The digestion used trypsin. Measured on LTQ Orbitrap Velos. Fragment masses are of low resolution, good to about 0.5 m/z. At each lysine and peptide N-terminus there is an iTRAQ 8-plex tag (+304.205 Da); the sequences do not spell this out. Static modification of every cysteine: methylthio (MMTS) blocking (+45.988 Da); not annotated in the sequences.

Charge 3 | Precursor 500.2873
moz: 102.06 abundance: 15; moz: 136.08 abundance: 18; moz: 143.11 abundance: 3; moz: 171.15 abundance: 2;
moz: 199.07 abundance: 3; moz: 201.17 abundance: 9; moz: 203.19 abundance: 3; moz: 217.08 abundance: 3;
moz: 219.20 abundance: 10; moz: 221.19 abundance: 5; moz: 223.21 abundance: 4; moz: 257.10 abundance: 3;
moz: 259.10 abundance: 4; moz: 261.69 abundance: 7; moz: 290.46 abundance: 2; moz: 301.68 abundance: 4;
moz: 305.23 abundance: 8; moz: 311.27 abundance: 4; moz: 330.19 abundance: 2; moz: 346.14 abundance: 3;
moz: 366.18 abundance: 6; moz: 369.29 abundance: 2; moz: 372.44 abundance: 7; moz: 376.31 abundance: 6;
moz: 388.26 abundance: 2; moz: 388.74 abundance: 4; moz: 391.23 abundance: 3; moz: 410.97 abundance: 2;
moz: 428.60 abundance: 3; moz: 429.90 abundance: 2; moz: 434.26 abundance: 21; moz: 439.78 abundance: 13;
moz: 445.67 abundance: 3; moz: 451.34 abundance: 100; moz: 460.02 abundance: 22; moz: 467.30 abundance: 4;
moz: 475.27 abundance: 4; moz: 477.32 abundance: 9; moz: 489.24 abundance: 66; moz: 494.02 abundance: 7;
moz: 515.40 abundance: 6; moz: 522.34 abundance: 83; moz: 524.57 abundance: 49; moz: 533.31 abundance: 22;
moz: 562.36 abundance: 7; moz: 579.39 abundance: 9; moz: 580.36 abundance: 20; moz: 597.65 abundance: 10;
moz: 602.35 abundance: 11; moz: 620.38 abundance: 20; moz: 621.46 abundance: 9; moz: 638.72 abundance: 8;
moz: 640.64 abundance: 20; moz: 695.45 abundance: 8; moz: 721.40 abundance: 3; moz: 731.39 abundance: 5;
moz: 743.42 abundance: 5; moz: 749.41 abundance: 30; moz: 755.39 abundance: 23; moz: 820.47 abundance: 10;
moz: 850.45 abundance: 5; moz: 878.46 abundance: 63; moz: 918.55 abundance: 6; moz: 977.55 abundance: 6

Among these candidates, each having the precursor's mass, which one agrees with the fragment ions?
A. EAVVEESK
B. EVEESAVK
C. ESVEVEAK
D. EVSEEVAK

Pick D, EVSEEVAK. Ion matches (b and y): 3 for A, 6 for B, 9 for C and 11 for D.

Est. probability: 0.99
Labelled peaks: 261.69 y2²⁺, 434.26 b1, 439.78 b5²⁺, 451.34 y1, 489.24 b6²⁺, 515.40 b2-H2O, 522.34 y2, 524.57 b7²⁺ or y7-H2O²⁺, 533.31 b2 or y7²⁺, 602.35 b3-H2O, 620.38 b3, 621.46 y3, 731.39 b4-H2O, 749.41 b4, 878.46 b5, 977.55 b6